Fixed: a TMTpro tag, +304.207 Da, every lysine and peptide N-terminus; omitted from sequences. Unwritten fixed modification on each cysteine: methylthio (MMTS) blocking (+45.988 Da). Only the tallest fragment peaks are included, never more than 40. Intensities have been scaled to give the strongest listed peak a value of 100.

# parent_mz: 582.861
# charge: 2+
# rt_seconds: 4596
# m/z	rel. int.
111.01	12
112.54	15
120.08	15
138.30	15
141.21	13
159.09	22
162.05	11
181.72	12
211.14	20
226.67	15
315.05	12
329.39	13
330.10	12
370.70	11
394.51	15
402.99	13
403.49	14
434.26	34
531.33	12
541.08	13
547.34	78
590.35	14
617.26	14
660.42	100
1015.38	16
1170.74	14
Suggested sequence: ELLPLIY
Assignment confidence: 45%
Not ruled out: none
Fragment assignments: 434.26 is b1; 547.34 is b2; 660.42 is b3

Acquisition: The sample derives from Homo sapiens. Sample conditions: strain: LNCaP; material: nuclear lysate. Protein cleavage by trypsin. MS instrument: Orbitrap Exploris 480 | fragmentation: HCD.